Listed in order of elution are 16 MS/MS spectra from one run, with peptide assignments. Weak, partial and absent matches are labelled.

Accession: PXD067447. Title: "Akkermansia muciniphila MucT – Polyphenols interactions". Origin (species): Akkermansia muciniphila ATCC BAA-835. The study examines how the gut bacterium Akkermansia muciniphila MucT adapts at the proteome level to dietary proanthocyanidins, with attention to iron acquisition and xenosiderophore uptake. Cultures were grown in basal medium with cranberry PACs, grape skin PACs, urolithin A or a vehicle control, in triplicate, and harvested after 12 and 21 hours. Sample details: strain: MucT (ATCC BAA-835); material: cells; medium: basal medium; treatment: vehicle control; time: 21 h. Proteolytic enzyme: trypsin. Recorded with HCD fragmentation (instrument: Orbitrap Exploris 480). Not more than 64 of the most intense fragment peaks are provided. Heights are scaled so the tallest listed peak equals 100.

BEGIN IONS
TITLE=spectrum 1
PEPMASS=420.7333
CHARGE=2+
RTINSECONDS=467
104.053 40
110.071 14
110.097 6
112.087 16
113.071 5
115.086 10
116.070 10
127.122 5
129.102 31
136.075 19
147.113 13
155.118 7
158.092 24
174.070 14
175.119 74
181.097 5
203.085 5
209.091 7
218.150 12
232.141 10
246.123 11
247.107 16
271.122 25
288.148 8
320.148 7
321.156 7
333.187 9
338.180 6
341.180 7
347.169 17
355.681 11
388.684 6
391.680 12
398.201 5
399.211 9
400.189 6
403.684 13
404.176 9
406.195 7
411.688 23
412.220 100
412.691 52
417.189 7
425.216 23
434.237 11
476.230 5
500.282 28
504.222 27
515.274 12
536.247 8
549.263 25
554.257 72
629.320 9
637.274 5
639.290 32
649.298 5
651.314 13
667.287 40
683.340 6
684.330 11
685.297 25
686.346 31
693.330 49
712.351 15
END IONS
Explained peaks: none
Sequences that fit: no peptide assigned

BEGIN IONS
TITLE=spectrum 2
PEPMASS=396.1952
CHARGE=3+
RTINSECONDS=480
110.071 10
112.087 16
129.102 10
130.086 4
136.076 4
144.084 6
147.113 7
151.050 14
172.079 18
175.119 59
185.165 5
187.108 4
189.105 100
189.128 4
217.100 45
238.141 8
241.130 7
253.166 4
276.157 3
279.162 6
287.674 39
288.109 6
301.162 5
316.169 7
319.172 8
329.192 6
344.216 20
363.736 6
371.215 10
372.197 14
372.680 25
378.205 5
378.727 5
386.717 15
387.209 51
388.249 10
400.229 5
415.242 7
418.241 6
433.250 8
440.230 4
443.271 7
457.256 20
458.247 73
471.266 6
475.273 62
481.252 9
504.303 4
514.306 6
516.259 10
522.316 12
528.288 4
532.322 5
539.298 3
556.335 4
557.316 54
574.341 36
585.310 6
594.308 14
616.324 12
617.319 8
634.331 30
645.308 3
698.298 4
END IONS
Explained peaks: none
Sequences that fit: no reliable match

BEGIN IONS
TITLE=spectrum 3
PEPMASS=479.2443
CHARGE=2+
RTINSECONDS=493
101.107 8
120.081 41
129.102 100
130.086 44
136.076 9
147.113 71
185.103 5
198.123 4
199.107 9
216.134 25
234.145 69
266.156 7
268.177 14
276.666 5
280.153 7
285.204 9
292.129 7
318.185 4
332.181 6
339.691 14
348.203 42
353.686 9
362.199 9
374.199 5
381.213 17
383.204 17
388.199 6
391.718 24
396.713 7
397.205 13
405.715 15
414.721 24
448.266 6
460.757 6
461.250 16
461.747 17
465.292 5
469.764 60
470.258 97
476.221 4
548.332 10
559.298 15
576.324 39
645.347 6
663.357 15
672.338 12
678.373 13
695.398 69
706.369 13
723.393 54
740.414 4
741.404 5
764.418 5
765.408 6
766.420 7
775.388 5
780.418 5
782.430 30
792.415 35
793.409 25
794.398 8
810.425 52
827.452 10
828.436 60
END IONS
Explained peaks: none
Sequences that fit: unassigned

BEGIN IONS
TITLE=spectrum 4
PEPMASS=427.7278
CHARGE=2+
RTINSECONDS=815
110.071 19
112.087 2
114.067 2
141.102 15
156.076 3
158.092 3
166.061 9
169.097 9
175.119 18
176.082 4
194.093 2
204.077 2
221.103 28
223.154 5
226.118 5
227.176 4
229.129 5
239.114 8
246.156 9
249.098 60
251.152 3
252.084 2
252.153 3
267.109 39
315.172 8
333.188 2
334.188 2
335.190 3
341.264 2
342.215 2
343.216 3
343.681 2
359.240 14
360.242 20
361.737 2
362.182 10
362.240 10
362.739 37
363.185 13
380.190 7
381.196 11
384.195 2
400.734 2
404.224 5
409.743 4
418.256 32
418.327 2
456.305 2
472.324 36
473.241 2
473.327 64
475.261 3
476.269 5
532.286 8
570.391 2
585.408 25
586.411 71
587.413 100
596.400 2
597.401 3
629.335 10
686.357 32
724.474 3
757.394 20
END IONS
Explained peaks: 249.098 b2-H2O | 267.109 b2 | 110.071 H immonium | 175.119 y1 | 246.156 y2 | 239.114 a2 | 315.172 y3-H2O | 229.129 y2-NH3 | 158.092 y1-NH3 | 112.087 R-NH3 immonium | 333.188 y3
Sequences that fit:
  EHAALSAR: unlikely
Probably mixed in: EHILLAR (2+, m/z 426.26): 359.240 y3 | 380.190 b3 | 472.324 y4 | 585.408 y5

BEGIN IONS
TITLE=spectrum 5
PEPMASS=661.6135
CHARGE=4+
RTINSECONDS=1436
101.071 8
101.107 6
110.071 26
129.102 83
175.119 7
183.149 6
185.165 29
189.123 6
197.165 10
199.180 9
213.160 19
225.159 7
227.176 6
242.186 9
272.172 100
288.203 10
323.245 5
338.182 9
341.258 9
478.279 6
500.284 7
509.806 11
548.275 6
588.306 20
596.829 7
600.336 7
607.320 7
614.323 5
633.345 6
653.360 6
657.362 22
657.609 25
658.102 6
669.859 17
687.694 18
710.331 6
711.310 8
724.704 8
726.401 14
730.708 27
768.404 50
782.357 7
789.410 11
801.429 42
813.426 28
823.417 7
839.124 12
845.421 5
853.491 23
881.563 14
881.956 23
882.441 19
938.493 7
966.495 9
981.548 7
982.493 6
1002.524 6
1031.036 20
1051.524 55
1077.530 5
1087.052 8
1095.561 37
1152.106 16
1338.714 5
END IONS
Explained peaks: none
Sequences that fit: not identified
Several fragments fit a peptide of similar m/z: GLVAHECILDPR (2+, m/z 661.85): 175.119 y1 | 272.172 y2 | 478.279 b5 | 500.284 y4 | 607.320 b6 | 710.331 b7 | 823.417 b8 | 845.421 y7 | 1051.524 b10

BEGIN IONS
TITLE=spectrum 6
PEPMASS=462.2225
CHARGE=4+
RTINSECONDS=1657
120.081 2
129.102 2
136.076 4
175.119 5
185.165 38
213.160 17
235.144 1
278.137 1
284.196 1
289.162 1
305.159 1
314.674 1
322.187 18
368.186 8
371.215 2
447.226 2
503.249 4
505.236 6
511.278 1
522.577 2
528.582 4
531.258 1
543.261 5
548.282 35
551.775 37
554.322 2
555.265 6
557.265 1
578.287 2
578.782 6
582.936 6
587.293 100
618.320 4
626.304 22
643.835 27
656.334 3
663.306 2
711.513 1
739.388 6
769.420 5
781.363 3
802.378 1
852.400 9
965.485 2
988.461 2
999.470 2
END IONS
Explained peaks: 852.400 b6 | 175.119 y1 | 136.076 Y immonium | 120.081 F immonium | 999.470 b7 | 663.306 y5
Sequences that fit:
  YWFLQNFPSEEMVR: unlikely

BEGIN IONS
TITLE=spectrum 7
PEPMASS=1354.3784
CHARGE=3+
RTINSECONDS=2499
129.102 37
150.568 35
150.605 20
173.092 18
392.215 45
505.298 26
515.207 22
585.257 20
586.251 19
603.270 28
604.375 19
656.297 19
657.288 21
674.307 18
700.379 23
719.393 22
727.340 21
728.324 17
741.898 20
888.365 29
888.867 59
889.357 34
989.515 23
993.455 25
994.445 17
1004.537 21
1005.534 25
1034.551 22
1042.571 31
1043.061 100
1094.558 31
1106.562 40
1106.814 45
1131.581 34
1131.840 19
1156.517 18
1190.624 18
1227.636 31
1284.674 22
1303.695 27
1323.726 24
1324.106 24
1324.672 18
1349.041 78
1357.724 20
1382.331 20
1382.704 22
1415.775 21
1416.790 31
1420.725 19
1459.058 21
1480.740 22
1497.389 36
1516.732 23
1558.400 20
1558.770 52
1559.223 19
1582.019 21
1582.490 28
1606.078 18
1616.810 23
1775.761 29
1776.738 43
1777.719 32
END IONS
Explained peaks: none
Sequences that fit: no peptide assigned

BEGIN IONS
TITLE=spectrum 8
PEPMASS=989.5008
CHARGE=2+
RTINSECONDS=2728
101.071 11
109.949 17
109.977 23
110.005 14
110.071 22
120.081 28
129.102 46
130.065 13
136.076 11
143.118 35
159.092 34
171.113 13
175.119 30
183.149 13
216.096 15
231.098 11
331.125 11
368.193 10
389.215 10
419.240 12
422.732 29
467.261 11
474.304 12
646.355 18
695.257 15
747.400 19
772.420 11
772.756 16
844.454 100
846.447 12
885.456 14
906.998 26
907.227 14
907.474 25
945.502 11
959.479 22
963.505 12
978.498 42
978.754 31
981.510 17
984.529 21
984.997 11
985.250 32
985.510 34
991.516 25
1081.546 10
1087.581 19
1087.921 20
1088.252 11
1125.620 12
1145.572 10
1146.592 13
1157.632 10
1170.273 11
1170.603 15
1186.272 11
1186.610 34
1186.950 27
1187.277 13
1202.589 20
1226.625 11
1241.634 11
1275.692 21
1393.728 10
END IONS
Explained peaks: none
Sequences that fit: unassigned

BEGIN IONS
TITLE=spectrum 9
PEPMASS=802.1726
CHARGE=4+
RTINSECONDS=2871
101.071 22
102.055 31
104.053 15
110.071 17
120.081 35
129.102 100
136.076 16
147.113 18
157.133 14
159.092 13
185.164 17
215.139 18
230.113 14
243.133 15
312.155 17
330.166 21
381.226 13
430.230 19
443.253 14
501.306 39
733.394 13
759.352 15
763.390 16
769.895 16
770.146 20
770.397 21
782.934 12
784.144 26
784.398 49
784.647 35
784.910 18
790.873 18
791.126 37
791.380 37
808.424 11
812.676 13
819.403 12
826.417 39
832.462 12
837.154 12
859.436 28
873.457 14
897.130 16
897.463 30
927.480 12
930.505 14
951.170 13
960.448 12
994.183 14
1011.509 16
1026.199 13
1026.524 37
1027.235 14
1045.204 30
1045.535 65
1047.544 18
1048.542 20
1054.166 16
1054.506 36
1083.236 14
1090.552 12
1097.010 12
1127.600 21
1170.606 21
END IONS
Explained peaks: none
Sequences that fit: unknown

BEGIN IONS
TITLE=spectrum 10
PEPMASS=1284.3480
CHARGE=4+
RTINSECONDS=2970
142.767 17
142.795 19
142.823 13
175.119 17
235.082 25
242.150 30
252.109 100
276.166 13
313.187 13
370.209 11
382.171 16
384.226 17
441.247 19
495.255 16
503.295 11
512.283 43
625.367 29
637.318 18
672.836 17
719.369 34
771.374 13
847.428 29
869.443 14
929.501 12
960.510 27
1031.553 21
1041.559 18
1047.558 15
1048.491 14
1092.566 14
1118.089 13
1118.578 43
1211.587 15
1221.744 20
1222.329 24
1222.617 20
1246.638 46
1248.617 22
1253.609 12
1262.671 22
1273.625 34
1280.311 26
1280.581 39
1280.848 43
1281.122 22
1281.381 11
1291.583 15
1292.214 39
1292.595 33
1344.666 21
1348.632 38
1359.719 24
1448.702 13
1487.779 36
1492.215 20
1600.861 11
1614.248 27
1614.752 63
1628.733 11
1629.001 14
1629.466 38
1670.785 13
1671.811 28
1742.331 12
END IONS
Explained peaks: none
Sequences that fit: unidentified
Several fragments fit a peptide of similar m/z: MNPLKGACIIGQSGGPTAVINASALGAIQSALQSEQVTR (3+, m/z 1284.68): 175.119 y1 | 276.166 y2 | 503.295 y4 | 719.369 y6 | 847.428 y7 | 960.510 y8 | 1031.553 y9 | 1041.559 b10 | 1118.578 y10 | 1246.638 y11 | 1359.719 y12 | 1487.779 y14 | 1600.861 y15

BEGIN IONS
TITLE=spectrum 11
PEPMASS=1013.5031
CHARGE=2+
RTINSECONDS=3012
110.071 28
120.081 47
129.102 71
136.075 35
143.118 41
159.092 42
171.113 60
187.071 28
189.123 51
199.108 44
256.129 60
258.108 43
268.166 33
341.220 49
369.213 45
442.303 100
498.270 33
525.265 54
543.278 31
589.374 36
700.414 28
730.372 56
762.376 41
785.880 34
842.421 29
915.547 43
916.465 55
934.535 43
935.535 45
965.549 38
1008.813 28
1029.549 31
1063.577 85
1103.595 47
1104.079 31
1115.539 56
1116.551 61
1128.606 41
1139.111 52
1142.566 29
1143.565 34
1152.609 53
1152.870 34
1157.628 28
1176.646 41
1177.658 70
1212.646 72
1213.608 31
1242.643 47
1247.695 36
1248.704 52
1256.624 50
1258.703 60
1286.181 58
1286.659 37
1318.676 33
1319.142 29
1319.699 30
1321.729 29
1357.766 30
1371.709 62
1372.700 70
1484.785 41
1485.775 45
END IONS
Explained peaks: none
Sequences that fit: no reliable match

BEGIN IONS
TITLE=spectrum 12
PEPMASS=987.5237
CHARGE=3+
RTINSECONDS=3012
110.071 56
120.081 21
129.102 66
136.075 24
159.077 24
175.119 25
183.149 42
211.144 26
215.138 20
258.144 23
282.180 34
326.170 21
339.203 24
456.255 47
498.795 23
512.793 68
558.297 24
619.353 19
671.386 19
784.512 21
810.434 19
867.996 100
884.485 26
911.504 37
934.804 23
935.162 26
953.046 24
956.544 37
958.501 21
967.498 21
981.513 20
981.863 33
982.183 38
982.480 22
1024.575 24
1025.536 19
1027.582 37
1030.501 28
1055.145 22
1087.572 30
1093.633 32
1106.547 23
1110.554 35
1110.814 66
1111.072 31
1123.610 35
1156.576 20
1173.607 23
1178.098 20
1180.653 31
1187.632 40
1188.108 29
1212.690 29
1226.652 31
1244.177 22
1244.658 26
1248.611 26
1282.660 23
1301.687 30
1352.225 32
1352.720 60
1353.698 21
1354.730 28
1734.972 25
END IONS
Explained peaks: none
Sequences that fit: unidentified

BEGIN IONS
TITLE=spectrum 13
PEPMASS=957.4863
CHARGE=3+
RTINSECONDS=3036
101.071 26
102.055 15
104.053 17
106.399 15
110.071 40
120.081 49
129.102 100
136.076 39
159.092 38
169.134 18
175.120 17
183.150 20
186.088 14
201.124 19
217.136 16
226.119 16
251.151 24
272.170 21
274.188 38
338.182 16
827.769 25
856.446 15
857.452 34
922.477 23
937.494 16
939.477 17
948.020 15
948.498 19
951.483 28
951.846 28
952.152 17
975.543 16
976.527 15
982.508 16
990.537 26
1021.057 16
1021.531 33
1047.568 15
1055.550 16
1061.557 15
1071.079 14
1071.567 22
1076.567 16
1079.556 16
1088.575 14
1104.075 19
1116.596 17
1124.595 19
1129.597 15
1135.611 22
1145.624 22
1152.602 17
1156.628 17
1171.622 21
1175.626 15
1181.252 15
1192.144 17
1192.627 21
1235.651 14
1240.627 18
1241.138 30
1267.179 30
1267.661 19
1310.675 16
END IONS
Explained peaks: none
Sequences that fit: not identified

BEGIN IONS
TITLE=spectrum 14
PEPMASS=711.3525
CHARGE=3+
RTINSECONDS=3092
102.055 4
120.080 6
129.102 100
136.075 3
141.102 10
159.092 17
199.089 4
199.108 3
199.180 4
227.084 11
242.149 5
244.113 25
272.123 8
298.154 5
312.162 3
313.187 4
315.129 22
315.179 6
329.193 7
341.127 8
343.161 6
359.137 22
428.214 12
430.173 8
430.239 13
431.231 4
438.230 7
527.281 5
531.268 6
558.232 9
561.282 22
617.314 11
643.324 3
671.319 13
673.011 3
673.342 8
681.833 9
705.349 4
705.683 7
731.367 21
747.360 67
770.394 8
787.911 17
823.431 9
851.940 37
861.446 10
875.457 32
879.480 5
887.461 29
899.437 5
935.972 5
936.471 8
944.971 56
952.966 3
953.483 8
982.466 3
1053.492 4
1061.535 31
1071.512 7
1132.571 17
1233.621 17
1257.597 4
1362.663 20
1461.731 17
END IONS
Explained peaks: none
Sequences that fit: unassigned

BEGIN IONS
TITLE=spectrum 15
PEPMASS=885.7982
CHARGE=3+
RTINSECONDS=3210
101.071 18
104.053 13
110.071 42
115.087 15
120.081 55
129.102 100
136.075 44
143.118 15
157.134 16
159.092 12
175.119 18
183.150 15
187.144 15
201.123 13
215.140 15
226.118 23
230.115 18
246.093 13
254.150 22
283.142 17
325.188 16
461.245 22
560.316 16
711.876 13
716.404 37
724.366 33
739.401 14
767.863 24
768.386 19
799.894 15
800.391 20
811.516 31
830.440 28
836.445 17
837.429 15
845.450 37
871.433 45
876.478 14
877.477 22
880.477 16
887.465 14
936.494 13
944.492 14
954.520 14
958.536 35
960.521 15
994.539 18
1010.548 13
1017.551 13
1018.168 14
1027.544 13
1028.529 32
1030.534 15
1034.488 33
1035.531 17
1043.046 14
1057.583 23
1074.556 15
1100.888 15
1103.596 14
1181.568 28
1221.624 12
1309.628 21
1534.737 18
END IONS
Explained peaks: none
Sequences that fit: unidentified

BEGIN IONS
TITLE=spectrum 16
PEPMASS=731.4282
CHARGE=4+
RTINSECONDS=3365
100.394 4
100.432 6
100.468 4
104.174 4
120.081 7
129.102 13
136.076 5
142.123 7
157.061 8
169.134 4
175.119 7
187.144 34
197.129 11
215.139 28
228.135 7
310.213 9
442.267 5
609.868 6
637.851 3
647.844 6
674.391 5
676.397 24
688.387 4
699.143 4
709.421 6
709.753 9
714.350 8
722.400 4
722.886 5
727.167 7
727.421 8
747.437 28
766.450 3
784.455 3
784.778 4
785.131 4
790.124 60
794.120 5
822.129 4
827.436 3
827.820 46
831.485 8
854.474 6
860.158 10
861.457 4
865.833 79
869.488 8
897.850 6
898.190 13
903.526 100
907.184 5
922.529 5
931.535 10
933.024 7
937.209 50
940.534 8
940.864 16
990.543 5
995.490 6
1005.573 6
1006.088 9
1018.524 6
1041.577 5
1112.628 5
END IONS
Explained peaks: 903.526 y24(3+) | 865.833 y23(3+) | 790.124 y21(3+) | 937.209 y25(3+) | 827.820 y22(3+) | 187.144 a2 | 215.139 b2 | 747.437 y20(3+) | 676.397 y18(3+) | 197.129 b2-H2O | 709.753 y19(3+) isotope | 310.213 b3-H2O | 727.421 precursor-NH3(4+) isotope | 175.119 y1 | 727.167 precursor-NH3(4+) | 228.135 internal-LN | 609.868 y11(2+) | 709.421 y19(3+) | 1005.573 y18-NH3(2+) | 442.267 b4 | 674.391 y12(2+) | 136.076 Y immonium | 784.778 b21(3+) | 766.450 y14(2+)
Sequences that fit:
  ITLNLQNVPLREALEYVARASGLILR: probable
Organism: Akkermansia muciniphila